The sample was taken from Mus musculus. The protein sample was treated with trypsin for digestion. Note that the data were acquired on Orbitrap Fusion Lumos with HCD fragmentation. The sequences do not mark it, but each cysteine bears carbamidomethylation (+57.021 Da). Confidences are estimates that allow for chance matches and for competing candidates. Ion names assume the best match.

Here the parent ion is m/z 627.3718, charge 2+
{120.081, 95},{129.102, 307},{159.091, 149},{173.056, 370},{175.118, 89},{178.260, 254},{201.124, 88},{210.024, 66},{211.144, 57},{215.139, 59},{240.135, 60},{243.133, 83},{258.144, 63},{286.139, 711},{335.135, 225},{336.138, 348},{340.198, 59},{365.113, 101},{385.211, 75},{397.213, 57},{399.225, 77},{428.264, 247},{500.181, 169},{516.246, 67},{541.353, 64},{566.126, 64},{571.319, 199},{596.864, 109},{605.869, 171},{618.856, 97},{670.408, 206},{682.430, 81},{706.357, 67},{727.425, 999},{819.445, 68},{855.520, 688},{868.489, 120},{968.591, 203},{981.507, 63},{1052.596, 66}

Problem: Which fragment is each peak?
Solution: 175.118 y1, 670.408 y5, 727.425 y6, 855.520 y7, 428.264 y7 2+, 968.591 y8, 541.353 y9 2+, 173.056 b1, 286.139 b2, 399.225 b3, 258.144 a2, 618.856 precursor-NH3 2+, 159.091 immonium W

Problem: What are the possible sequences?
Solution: (carb)-ELIKGPVWLR
Est. probability: 90%
Runners-up: none